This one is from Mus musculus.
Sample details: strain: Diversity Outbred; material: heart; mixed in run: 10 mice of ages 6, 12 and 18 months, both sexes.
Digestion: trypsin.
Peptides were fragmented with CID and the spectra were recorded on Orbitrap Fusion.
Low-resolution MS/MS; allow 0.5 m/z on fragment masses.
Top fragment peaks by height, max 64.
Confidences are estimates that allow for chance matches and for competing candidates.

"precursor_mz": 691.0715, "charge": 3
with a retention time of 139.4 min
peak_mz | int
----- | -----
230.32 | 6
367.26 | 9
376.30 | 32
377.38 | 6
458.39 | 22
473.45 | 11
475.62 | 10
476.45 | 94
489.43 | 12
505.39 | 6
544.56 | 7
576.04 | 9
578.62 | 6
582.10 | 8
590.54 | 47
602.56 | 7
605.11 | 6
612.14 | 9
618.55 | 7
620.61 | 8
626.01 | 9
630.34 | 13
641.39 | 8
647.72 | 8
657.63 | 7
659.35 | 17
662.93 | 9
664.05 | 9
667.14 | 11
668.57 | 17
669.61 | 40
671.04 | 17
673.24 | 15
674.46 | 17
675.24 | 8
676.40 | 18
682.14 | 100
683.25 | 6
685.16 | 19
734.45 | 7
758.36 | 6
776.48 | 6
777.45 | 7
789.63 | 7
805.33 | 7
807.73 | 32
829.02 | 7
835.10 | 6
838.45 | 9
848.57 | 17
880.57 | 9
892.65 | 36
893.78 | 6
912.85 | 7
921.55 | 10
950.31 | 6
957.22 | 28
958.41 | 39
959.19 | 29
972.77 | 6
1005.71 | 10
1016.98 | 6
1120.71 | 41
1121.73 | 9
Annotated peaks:
476.45 y4++
590.54 y6++
1120.71 b8
669.61 b10++
892.65 b6
376.30 y1
807.73 y10++
458.39 b2
685.16 parent-H2O+++
848.57 b11++
630.34 b4
1005.71 b7
880.57 y3
1121.73 b8 isotope
777.45 b5
377.38 y1 isotope
893.78 b6 isotope
Rank 1: (tmt)-LDTAFDLDAFK(tmt)K(tmt) (99%)
PTMs: a TMT 6/10/11-plex tag on the N-terminus, a TMT 6/10/11-plex tag on K11 and a TMT 6/10/11-plex tag on K12
Chemical formula: C88[13C]12H158N17[15N]3O26
Calculated monoisotopic mass: 2070.1970 Da
Precursor error: -2.1 ppm
Matched intensity: 43%
Bonds covered: 9 of 11
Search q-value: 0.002
Protein: 2-oxoglutarate dehydrogenase complex component E1 (Ogdh, Q60597)
Protein positions: 1010-1021
Specificity: one end was not made by the enzyme